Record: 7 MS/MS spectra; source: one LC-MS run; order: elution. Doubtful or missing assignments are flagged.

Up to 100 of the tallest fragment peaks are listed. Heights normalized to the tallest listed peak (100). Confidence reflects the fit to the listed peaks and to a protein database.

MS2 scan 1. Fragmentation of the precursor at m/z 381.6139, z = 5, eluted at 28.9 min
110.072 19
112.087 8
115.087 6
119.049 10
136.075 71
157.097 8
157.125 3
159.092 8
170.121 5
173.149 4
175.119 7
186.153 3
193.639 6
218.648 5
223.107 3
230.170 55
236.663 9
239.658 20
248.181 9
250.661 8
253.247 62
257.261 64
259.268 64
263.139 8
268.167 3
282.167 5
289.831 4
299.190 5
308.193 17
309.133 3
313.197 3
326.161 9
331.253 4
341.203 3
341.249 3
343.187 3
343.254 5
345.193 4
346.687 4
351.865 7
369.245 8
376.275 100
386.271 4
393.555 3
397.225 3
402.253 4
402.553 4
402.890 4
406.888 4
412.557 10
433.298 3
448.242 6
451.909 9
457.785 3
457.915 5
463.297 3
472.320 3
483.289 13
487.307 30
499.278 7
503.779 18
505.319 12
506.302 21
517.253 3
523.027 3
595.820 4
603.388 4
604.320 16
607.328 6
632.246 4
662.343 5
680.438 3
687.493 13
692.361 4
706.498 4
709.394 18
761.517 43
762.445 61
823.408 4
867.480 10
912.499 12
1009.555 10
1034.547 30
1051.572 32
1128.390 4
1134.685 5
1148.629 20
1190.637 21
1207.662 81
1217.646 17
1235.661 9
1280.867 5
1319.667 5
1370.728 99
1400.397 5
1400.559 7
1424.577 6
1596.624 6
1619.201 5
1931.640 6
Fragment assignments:
376.28  y1 +K[TMT6plex]
505.32  y2 +E
662.34  y8^2
386.27  b1 +[TMT6plex]-R
193.64  b1^2
709.39  b4 +HGE
448.24  b5^2 +W
1051.57  b6 +R
1148.63  b7 +P
1235.66  b8 +S
412.56  b8^3
487.31  y2-H2O
506.30  b2-NH3
282.17  b3-NH3^2
692.36  b4-NH3
346.69  b4-NH3^2
1034.55  b6-NH3
1217.65  b8-H2O
1207.66  a8
110.07  imm(H)
112.09  imm(R-NH3)
136.08  imm(Y)
159.09  imm(W)
230.17  whole tag
Best hit: [TMT6plex]-RHGEWRPSYEK[TMT6plex] isolated at M+1, probability 0.99
Cleavages seen: 9 of 10 | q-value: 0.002 | Stretches of unproven order: H2-G3

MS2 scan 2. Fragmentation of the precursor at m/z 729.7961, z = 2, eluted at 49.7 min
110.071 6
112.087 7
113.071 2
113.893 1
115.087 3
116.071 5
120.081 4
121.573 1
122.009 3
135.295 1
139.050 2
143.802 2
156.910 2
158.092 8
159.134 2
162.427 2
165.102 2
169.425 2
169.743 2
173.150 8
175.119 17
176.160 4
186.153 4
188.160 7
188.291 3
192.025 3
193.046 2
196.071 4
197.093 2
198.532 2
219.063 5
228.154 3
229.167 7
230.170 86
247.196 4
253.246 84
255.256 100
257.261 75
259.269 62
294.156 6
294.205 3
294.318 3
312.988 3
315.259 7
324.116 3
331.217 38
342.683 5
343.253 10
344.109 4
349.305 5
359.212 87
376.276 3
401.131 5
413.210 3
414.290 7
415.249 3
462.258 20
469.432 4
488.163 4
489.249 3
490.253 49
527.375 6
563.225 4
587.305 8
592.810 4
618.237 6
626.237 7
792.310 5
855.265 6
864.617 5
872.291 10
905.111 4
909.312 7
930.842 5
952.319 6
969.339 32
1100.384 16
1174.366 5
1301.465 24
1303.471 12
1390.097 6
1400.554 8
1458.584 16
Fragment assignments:
175.12  y1 +R
324.12  y2 +C[+45.9877]
626.24  y6
872.29  y8 +PC[+45.9877]
969.34  y9 +P
1100.38  y10 +M
359.21  b1 +[+229.1629]-E
490.25  b2 +M
587.31  b3 +P
158.09  y1-NH3
855.27  y8-NH3
952.32  y9-NH3
331.22  a1
462.26  a2
1458.58  parent
344.11  int. PPC[+45.9877]
401.13  int. PPC[+45.9877]G
488.16  int. PPC[+45.9877]GS
112.09  imm(R-NH3)
230.17  whole tag
Best hit: [+229.1629]-EMPPC[+45.9877]GSSAC[+45.9877]R, probability 0.65 or other, probability 0.35

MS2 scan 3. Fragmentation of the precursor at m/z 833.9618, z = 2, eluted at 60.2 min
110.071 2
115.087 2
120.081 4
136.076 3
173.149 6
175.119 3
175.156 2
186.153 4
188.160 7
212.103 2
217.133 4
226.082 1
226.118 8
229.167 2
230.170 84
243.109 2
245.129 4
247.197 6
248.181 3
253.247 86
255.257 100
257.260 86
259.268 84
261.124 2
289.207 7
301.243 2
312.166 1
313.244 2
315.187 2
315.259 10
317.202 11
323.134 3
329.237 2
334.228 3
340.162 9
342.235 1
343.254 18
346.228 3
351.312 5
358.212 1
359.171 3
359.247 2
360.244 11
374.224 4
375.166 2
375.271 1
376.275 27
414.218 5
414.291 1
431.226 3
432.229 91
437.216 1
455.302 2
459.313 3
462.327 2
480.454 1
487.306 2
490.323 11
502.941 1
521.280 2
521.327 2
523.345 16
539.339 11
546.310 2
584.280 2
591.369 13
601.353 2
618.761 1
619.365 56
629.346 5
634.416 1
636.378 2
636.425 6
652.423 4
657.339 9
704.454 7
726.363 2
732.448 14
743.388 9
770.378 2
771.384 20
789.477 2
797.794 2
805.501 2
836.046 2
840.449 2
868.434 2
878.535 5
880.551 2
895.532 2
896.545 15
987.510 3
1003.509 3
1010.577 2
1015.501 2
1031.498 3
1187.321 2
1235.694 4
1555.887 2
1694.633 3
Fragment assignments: no assignments
Best hit: unassigned

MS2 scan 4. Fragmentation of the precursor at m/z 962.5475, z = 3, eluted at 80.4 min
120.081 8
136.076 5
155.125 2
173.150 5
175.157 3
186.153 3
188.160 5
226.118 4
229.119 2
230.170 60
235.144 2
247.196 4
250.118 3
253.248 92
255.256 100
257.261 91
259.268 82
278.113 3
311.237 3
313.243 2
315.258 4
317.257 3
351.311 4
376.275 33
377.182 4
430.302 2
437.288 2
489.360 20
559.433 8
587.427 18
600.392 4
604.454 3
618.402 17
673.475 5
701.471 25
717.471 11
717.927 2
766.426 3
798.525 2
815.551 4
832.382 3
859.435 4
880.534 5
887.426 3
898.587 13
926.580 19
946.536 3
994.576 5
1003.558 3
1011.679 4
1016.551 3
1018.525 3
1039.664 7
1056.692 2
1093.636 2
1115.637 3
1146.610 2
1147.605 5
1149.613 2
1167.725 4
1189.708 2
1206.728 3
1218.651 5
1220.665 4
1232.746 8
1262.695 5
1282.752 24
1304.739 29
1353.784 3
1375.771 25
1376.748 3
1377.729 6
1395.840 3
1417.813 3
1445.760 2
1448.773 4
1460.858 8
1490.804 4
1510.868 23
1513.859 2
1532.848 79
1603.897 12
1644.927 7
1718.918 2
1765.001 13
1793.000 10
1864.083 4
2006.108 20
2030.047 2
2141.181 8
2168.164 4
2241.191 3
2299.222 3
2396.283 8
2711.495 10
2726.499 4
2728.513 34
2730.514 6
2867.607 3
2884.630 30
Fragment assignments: no assignments
Best hit: none found

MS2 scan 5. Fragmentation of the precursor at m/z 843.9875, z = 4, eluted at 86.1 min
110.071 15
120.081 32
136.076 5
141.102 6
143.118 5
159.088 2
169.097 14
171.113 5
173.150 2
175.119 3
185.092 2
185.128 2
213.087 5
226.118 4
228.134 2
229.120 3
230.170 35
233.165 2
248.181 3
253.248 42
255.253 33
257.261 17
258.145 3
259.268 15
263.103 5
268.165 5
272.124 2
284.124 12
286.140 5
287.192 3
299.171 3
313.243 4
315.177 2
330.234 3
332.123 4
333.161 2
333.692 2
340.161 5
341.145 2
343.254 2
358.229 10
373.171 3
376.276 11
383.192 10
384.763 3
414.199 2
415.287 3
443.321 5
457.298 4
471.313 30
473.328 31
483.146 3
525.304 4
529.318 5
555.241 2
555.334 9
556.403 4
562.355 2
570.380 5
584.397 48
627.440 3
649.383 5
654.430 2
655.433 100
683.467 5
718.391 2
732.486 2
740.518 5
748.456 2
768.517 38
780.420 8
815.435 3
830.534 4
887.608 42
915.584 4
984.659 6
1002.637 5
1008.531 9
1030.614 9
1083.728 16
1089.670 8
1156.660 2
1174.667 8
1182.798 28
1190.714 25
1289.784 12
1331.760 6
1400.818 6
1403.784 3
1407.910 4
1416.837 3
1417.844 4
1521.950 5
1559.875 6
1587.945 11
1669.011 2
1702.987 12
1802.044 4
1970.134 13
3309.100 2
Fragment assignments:
376.28  y1 +K[TMT6plex]
473.33  y2 +P
887.61  y4 +GK[TMT6plex]
1002.64  y5 +D
1089.67  y6 +S
1190.71  y7 +T
1289.78  y8 +V
1417.84  y9 +Q
1587.95  y11 +GL
1702.99  y12 +D
1802.04  y13 +V
1970.13  y15 +PA
287.19  b1 +[TMT6plex]-G
358.23  b2 +A
471.31  b3 +L
584.40  b4 +I
655.43  b5 +A
768.52  b6 +I
915.58  b7 +F
1030.61  b8 +D
1174.67  b10 +SG
1400.82  y9-NH3
1156.66  b10-H2O
330.23  a2
443.32  a3
556.40  a4
627.44  a5
141.10  int. PA-CO
143.12  int. GI-CO
169.10  int. PA
171.11  int. GI
185.09  int. DP-CO
185.13  int. AL
213.09  int. DP
228.13  int. QV
229.12  int. ID
258.15  int. SGI
263.10  int. FD
268.17  int. PAV
272.12  int. VDG
284.12  int. DPA
286.14  int. GID
299.17  int. GLQ
373.17  int. DSGI
383.19  int. GIDP
414.20  int. DGLQ
415.29  int. GK[TMT6plex]
120.08  imm(F)
230.17  whole tag
Best hit: [TMT6plex]-GALIAIFDSGIDPAVDGLQVTSDGK[TMT6plex]PK[TMT6plex] isolated at M+1, probability 0.99
Cleavages seen: 21 of 26 | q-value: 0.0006 | Protein: tripeptidyl-peptidase II (KIW84_012936, A0A9D5BIU3) | Stretches of unproven order: S9-G10, I11-D12, P13-A14, G17-L18, G24-K25

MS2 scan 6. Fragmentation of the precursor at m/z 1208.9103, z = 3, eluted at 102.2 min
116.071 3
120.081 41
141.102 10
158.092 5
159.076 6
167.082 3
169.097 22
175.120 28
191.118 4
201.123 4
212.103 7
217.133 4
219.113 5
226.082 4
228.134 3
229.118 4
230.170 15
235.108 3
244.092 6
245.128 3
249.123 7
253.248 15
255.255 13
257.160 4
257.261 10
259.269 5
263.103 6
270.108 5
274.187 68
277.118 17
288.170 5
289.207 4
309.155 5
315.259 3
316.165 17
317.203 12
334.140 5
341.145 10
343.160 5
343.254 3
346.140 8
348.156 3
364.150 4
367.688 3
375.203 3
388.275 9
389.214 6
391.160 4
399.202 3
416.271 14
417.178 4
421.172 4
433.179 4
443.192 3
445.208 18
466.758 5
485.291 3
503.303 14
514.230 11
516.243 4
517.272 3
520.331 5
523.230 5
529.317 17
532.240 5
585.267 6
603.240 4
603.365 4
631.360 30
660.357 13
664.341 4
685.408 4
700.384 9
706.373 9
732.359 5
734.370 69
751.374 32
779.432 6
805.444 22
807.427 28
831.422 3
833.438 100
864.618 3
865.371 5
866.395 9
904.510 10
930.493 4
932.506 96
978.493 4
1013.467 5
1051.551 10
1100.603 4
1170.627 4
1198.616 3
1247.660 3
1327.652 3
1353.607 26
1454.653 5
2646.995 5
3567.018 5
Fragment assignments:
175.12  y1 +R
274.19  y2 +V
389.21  y3 +D
517.27  y4 +Q
664.34  y5 +F
751.37  y6 +S
866.40  y7 +D
1013.47  y8 +F
1353.61  y11 +PNE
1454.65  y12 +T
317.20  b1 +[+229.1629]-S
416.27  b2 +V
503.30  b3 +S
631.36  b4 +Q
734.37  b5 +C
833.44  b6 +V
932.51  b7 +V
1100.60  b9 +PA
1247.66  b10 +F
158.09  y1-NH3
257.16  y2-NH3
485.29  b3-H2O
289.21  a1
388.28  a2
603.37  a4
706.37  a5
805.44  a6
904.51  a7
141.10  int. PA-CO
159.08  int. SA
169.10  int. PA
191.12  int. AF-CO
201.12  int. DL-CO
212.10  int. PN
219.11  int. AF
226.08  int. NE-H2O
228.13  int. LN
229.12  int. DL
235.11  int. SF
244.09  int. NE
249.12  int. FT
263.10  int. FD
277.12  int. FE
316.17  int. PAF
334.14  int. AFD
341.15  int. PNE
343.16  int. DLN
346.14  int. FES-H2O
348.16  int. AFE
364.15  int. FES
375.20  int. LNF
391.16  int. NEF
421.17  int. SAFD
445.21  int. PAFE
532.24  int. PAFES
603.24  int. PNEFD
120.08  imm(F)
230.17  whole tag
Best hit: [+229.1629]-SVSQCVVPAFESAFDLNFTPNEFDSFQDVR, probability 0.90

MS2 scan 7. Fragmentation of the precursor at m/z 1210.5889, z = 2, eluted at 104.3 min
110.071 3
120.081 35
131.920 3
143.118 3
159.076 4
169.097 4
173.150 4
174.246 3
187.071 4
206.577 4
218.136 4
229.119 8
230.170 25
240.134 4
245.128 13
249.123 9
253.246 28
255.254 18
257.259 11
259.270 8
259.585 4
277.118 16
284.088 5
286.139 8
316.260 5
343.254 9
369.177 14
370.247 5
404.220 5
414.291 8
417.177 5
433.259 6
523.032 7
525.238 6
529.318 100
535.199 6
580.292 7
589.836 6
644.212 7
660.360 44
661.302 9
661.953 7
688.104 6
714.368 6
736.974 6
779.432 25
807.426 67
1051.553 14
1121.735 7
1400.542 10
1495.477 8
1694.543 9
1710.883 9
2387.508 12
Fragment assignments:
343.25  b1 +[TMT6plex]-I
414.29  b2 +A
529.32  b3 +D
660.36  b4 +M
807.43  b5 +F
1051.55  b7 +PF
779.43  a5
159.08  int. GT
187.07  int. AD
229.12  int. ID
245.13  int. FP
249.12  int. FE-CO
277.12  int. FE
286.14  int. GID
120.08  imm(F)
230.17  whole tag
Best hit: [TMT6plex]-IADMFPFFEGTVFENGIDAA, probability 0.85 or other, probability 0.15
Cleavages seen: 6 of 19 | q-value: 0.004 | Stretches of unproven order: P6-F7, F8-A20

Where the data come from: Species: Lathyrus oleraceus subsp. oleraceus. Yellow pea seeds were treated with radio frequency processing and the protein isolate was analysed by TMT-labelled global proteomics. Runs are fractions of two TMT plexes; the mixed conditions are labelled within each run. Protein isolate from pea seeds, TMT labelling, fractionation into 8 fractions per plex, LC-MS/MS on Q Exactive. Digestion protease: trypsin. What were the spectra measured on? Q Exactive.